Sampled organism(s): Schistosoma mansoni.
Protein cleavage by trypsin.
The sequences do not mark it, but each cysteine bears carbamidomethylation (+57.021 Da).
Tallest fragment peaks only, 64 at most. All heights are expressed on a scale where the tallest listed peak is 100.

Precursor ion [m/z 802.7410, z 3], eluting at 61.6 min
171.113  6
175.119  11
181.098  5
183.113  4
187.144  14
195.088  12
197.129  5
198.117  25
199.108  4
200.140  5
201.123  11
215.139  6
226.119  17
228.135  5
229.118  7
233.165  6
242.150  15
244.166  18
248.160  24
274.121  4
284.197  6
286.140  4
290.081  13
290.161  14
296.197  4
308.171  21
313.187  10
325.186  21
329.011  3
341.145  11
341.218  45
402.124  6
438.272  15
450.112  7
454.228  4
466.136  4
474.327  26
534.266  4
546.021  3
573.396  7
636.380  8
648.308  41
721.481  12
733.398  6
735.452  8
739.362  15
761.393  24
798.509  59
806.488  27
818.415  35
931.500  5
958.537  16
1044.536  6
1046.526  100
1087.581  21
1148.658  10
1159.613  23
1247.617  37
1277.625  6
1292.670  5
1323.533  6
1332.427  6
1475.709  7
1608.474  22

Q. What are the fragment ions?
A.
y2 +TK: 248.160
y4 +LI: 474.327
y5 +V: 573.396
y7 +PQ: 798.509
y8 +C: 958.537
y9 +E: 1087.581
y10 +C: 1247.617
y12 +DI: 1475.709
b2 +HG: 195.088
b3 +I: 308.171
b5 +PE: 534.266
b6 +N: 648.308
b7 +L: 761.393
b8 +G: 818.415
b9 +L: 931.500
b10 +D: 1046.526
b11 +I: 1159.613
b3-H2O: 290.161
a7: 733.398
GI internal: 171.113
IT-CO internal: 187.144
IT-H2O internal: 197.129
NL-CO internal: 200.140
LD-CO internal: 201.123
IT internal: 215.139
PQ internal: 226.119
NL internal: 228.135
LD internal: 229.118
IC internal: 274.121
LGL internal: 284.197
GLD internal: 286.140
CE internal: 290.081
PQV internal: 325.186
PEN internal: 341.145
QVL internal: 341.218
PQVL internal: 438.272
CEC internal: 450.112
IPEN internal: 454.228

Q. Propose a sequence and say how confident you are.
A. HGIPENLGLDICECPQVLITK (99%)

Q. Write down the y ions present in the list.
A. y2, y4, y5, y7, y8, y9, y10 and y12.

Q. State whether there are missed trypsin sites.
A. No, none.

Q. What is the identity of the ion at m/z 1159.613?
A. The peak at m/z 1159.613 belongs to b11, i.e. the first 11 residues (HGIPENLGLDI), charge 1+.

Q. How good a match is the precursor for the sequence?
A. Computed m/z 802.7434, giving -3.0 ppm error.